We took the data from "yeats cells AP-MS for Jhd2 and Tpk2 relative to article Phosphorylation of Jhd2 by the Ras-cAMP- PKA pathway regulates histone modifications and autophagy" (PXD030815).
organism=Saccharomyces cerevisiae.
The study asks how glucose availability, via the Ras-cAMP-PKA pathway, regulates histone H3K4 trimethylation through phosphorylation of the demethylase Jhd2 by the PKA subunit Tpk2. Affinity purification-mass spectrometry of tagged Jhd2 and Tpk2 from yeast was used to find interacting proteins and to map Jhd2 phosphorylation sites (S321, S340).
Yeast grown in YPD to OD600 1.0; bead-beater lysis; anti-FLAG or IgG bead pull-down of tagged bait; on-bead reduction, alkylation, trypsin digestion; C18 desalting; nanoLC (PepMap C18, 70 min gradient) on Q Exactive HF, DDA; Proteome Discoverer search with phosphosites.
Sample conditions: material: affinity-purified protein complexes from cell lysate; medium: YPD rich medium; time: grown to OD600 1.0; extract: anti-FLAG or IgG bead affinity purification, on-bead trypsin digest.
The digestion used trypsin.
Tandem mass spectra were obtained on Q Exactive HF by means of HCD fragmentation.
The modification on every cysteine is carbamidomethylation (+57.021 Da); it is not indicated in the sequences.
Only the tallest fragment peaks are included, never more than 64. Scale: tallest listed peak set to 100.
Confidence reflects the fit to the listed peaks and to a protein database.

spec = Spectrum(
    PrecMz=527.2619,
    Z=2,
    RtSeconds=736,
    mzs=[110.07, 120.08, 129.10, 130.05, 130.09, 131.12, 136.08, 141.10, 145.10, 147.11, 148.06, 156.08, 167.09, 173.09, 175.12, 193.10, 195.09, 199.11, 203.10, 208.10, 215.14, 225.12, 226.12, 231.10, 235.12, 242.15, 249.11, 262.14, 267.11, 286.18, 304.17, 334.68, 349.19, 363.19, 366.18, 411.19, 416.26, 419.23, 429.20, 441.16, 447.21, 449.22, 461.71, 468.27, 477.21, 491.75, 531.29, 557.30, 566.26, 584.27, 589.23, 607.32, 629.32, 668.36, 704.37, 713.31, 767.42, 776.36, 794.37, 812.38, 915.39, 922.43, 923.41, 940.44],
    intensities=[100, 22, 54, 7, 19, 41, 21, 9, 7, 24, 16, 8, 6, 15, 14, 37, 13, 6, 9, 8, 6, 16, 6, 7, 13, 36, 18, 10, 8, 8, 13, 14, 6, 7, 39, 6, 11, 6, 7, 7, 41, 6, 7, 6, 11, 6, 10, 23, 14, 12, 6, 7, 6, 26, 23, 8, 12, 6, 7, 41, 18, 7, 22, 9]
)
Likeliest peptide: LQVEHPTTE
Confidence: 0.99
Other candidates: none
Modifications: none; Calculated mass: 1052.5138 Da; Precursor mass error: -4.4 ppm; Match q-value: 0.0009; Specificity: one end was not made by the enzyme; Residues whose order the peaks leave open: none
Annotated peaks:
mz,ion
110.07,H immonium
130.05,y1-H2O
148.06,y1
199.11,internal PT
203.10,internal TT
225.12,b2-NH3
231.10,y2-H2O
235.12,internal HP
242.15,b2
249.11,y2
267.11,internal EH
304.17,b5^2+
366.18,internal VEH
429.20,y4-H2O
447.21,y4
461.71,y8-H2O^2+
566.26,y5-H2O
584.27,y5
607.32,b5
704.37,b6
713.31,y6
794.37,y7-H2O
812.38,y7
922.43,y8-H2O
923.41,y8-NH3
940.44,y8